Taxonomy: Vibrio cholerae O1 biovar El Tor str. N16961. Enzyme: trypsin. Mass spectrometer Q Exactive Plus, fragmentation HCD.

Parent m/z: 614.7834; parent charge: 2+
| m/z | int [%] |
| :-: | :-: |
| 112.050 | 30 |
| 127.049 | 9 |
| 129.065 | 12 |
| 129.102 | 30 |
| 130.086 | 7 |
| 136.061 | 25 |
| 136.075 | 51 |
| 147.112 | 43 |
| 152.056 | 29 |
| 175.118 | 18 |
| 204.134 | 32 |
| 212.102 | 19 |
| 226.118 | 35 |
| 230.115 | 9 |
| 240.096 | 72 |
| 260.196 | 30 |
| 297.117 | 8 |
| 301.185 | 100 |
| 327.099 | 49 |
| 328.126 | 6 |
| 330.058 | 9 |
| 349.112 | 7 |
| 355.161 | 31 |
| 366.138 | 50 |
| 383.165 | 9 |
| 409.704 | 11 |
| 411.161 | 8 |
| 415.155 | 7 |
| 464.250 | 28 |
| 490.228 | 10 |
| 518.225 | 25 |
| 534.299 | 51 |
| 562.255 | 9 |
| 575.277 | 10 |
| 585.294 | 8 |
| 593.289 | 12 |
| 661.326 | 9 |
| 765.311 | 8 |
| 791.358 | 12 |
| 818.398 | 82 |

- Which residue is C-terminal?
  The residue is lysine (K).

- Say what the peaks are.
  147.112 y1, 204.134 y2, 301.185 y3, 464.250 y4, 593.289 y5, 818.398 y7, 409.704 y7++, 240.096 b2, 297.117 b3, 411.161 b4, 765.311 b7, 129.102 y1-H2O, 130.086 y1-NH3, 575.277 y5-H2O, 212.102 a2, 383.165 a4, 226.118 internal PQ, 355.161 internal PQE, 518.225 internal PQEY, 136.075 Imm-Y

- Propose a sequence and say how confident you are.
  [Gln->pyro-Glu]-QQGNPQEYPGK, probability 99%

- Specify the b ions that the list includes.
  b2, b3, b4 and b7.

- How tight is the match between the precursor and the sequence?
  A theoretical m/z of 614.7833 puts the error at +0.2 ppm.

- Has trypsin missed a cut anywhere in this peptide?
  No site was missed.